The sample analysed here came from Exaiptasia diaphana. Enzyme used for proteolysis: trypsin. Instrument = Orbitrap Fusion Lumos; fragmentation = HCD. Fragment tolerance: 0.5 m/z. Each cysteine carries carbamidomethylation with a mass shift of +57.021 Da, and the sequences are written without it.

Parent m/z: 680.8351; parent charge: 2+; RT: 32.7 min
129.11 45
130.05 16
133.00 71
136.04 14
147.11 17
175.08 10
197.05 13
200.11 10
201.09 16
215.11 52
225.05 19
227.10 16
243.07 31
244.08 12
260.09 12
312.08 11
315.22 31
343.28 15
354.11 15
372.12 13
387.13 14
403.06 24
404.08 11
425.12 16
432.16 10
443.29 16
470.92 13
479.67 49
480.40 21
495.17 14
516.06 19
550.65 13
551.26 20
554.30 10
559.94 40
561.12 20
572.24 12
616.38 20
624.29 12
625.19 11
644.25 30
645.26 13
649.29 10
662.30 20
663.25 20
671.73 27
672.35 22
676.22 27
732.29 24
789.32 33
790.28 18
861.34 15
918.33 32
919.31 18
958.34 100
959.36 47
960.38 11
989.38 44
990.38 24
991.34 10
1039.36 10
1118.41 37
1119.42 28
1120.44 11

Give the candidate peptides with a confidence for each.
{"ELEAELDEERK": 0.99}

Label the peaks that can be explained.
215.11: a2
129.11: y1-H2O
989.38: y8
559.94: y9++
1118.41: y9
789.32: y6
918.33: y7
243.07: b2
1119.42: y9 isotope
676.22: y5
671.73: precursor-H2O++
990.38: y8 isotope
616.38: y10++
225.05: b2-H2O
790.28: y6 isotope
919.31: y7 isotope
147.11: y1
425.12: b4-H2O
354.11: b3-H2O
495.17: y8++
372.12: b3
572.24: b5
432.16: y3

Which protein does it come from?
Uncharacterized protein (A0A913XA20), residues 1596 to 1606.